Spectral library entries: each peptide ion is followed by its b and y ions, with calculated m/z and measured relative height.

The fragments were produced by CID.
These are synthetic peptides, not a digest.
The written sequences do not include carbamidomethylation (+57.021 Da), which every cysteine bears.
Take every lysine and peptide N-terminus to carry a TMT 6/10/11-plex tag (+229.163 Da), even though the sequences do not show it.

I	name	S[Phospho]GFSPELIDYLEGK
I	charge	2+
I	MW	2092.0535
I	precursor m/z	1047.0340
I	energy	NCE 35
m/z | intensità % | assegnazione
376.276 | 19 | y1
397.169 | 9 | b1
433.297 | 28 | y2
454.190 | 2 | b2
562.340 | 17 | y3
590.345 | 25 | y8++
601.258 | 15 | b3
675.424 | 12 | y4
688.290 | 10 | b4
703.392 | 2 | y10++
785.343 | 5 | b5
820.443 | 5 | y12++
838.487 | 100 | y5
848.953 | 3 | y13++
914.386 | 18 | b6
953.514 | 83 | y6
1027.470 | 15 | b7
1066.598 | 21 | y7
1140.554 | 20 | b8
1179.682 | 29 | y8
1255.581 | 35 | b9
1308.725 | 9 | y9
1405.778 | 89 | y10
1418.644 | 5 | b10
1492.810 | 27 | y11
1531.728 | 6 | b11
1639.878 | 3 | y12
1660.771 | 12 | b12
1696.900 | 20 | y13
1717.792 | 4 | b13

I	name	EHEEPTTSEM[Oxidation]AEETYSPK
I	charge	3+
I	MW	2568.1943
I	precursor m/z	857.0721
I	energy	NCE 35
m/z | intensità % | assegnazione
313.161 | 2 | b3++
359.213 | 2 | b1
376.276 | 33 | y1
377.682 | 7 | b4++
426.208 | 1 | b5++
473.328 | 83 | y2
477.261 | 2 | y6++
496.272 | 5 | b2
527.256 | 3 | b7++
560.361 | 64 | y3
570.772 | 8 | b8++
577.301 | 2 | y8++
625.314 | 8 | b3
635.293 | 6 | b9++
650.818 | 3 | y9++
708.811 | 34 | b10++
715.340 | 7 | y10++
723.424 | 52 | y4
744.330 | 32 | b11++
754.357 | 19 | b4
758.856 | 9 | y11++
808.851 | 62 | b12++
809.379 | 17 | y12++
824.472 | 100 | y5
873.372 | 53 | b13++
908.430 | 14 | y14++
923.896 | 66 | b14++
952.457 | 9 | b6
953.514 | 17 | y6
972.951 | 7 | y15++
1005.428 | 39 | b15++
1048.944 | 85 | b16++
1053.505 | 6 | b7
1082.557 | 7 | y7
1097.470 | 8 | b17++
1106.002 | 6 | y17++
1140.537 | 4 | b8
1153.594 | 8 | y8
1269.580 | 4 | b9
1300.629 | 4 | y9
1416.615 | 1 | b10
1429.672 | 2 | y10
1616.695 | 2 | b12

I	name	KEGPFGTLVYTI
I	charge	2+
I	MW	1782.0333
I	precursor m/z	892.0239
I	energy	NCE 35
m/z | intensità % | assegnazione
495.281 | 1 | y4
537.821 | 3 | b6++
587.428 | 3 | b1
588.345 | 15 | b7++
644.887 | 61 | b8++
694.421 | 100 | b9++
716.471 | 5 | b2
766.435 | 1 | y7
773.492 | 2 | b3
775.953 | 60 | b10++
826.477 | 21 | b11++
870.545 | 2 | b4
1017.613 | 3 | b5
1067.577 | 1 | y10
1074.635 | 1 | b6
1175.682 | 2 | b7
1288.767 | 4 | b8
1387.835 | 5 | b9

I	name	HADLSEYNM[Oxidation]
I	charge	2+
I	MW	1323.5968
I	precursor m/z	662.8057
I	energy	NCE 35
m/z | intensità % | assegnazione
280.096 | 22 | y2
367.229 | 3 | b1
438.266 | 5 | b2
441.730 | 12 | b6++
443.159 | 23 | y3
523.261 | 28 | b7++
553.293 | 22 | b3
572.202 | 8 | y4
580.283 | 100 | b8++
666.377 | 2 | b4
753.409 | 16 | b5
772.318 | 4 | y6
882.452 | 48 | b6
887.345 | 4 | y7
958.382 | 2 | y8
1045.515 | 51 | b7
1159.558 | 19 | b8

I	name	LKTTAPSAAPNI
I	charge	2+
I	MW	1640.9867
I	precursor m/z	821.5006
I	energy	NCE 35
m/z | intensità % | assegnazione
343.254 | 21 | b1
414.235 | 4 | y4
579.368 | 10 | b7++
614.887 | 37 | b8++
650.405 | 100 | b9++
669.357 | 12 | y7
698.932 | 3 | b10++
700.512 | 3 | b2
740.394 | 2 | y8
755.953 | 49 | b11++
801.560 | 2 | b3
902.608 | 4 | b4
973.645 | 33 | b5
1157.729 | 4 | b7
1228.767 | 14 | b8
1299.804 | 77 | b9

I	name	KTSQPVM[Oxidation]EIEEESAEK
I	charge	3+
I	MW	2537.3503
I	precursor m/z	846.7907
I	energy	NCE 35
m/z | intensità % | assegnazione
344.742 | 4 | b2++
376.276 | 46 | y1
388.258 | 4 | b3++
452.287 | 23 | b4++
500.813 | 4 | b5++
505.318 | 46 | y2
550.347 | 54 | b6++
576.355 | 46 | y3
582.303 | 8 | y8++
587.428 | 12 | b1
623.865 | 27 | b7++
663.387 | 73 | y4
688.476 | 77 | b2
720.342 | 12 | y10++
744.928 | 81 | b9++
769.877 | 8 | y11++
775.508 | 8 | b3
792.430 | 50 | y5
809.450 | 81 | b10++
818.403 | 23 | y12++
873.971 | 42 | b11++
903.566 | 50 | b4
921.473 | 38 | y6
938.492 | 100 | b12++
976.472 | 12 | y15++
982.008 | 50 | b13++
1017.527 | 35 | b14++
1050.515 | 88 | y7
1082.048 | 50 | b15++
1099.688 | 15 | b6
1163.599 | 19 | y8
1246.723 | 4 | b7
1292.642 | 12 | y9
1375.766 | 12 | b8
1439.677 | 8 | y10
1538.746 | 8 | y11

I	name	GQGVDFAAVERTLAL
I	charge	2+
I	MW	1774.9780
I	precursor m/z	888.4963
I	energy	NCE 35
m/z | intensità % | assegnazione
316.223 | 2 | y3
415.250 | 6 | b2
417.271 | 4 | y4
472.272 | 60 | b3
545.816 | 2 | y10++
571.340 | 6 | b4
573.372 | 9 | y5
603.330 | 2 | y11++
680.365 | 11 | b11++
681.375 | 4 | y13++
686.367 | 45 | b5
702.414 | 23 | y6
730.888 | 15 | b12++
745.404 | 4 | y14++
787.430 | 36 | b13++
801.483 | 9 | y7
822.949 | 77 | b14++
833.435 | 13 | b6
872.520 | 100 | y8
904.473 | 4 | b7
943.557 | 4 | y9
975.510 | 9 | b8
1074.578 | 9 | b9
1090.625 | 32 | y10
1203.621 | 8 | b10
1205.652 | 6 | y11
1304.721 | 2 | y12
1361.742 | 6 | y13
1489.801 | 2 | y14